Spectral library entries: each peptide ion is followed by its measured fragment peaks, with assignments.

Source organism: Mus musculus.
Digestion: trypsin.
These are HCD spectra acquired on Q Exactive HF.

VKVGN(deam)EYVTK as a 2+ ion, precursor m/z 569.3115
84.04 / 2 immonium E-H2O
84.08 / 18 immonium K-NH3
86.10 / 5
101.07 / 4
101.11 / 1 immonium K
101.16 / 1
102.06 / 2 immonium E
110.07 / 2
120.08 / 6
129.10 / 100 y1-H2O
130.09 / 5 y1-NH3
136.08 / 3 immonium Y
147.11 / 8 y1
175.12 / 1
183.15 / 5
211.14 / 2 b2-NH3
215.14 / 1
221.13 / 22
228.17 / 15 b2
230.15 / 2 y2-H2O
234.15 / 1
240.13 / 1
248.16 / 8 y2
249.12 / 2
256.17 / 8
303.94 / 2
309.23 / 2 b3-H2O
313.19 / 2
321.18 / 2
327.24 / 7 b3
347.23 / 3 y3
357.25 / 2
387.10 / 2
465.16 / 2 internal GN(deam)EY
484.24 / 1
499.27 / 1
510.29 / 5 y4
511.27 / 1 y9-NH3++
519.29 / 2
519.78 / 12 y9++
535.23 / 2
536.24 / 3
546.23 / 1
564.23 / 3
634.30 / 1
639.33 / 7 y5
644.27 / 1
645.28 / 2
663.30 / 3
665.28 / 2
754.37 / 5 y6
759.30 / 3
760.30 / 3
791.39 / 2 b7
810.40 / 2
811.38 / 19 y7
870.33 / 3
871.33 / 3
887.36 / 2
888.35 / 4
891.46 / 1
892.45 / 2
909.47 / 4
910.45 / 31 y8
Estimated confidence: 0.99